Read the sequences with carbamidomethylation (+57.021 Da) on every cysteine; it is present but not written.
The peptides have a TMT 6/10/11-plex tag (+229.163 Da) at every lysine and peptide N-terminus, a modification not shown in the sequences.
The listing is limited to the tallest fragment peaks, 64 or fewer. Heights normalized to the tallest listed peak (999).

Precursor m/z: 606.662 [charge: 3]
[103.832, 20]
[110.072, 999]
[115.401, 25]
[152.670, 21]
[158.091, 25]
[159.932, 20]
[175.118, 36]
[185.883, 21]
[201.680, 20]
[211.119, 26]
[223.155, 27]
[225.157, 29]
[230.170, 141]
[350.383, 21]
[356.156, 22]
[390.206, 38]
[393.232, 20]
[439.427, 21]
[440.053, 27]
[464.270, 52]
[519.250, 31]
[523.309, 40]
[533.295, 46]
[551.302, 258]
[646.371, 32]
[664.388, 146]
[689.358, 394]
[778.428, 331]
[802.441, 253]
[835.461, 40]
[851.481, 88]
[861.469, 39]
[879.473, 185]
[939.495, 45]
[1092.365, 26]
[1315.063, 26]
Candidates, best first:
  YASINTHLGIEQSR (confidence 0.99)
Modified residues: only the fixed ones
Elemental formula: C76[13C]4H129N22[15N]O25
Monoisotopic mass: 1816.9635 Da
Share of listed intensity explained: 89%
Bond coverage: 11 of 13
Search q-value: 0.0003
Marked peaks: 110.07 -> Imm-H, 158.09 -> y1-NH3+, 175.12 -> y1+, 230.17 -> intact tag, 390.21 -> y3+, 393.23 -> b1+, 464.27 -> b2+, 519.25 -> y4+, 523.31 -> a3+, 533.30 -> b3-H2O+, 551.30 -> b3+, 646.37 -> b4-H2O+, 664.39 -> b4+, 689.36 -> y6+, 778.43 -> b5+, 802.44 -> y7+, 851.48 -> a6+, 861.47 -> b6-H2O+, 879.47 -> b6+, 939.50 -> y8+

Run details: This sample is of Homo sapiens origin. For digestion, trypsin was used.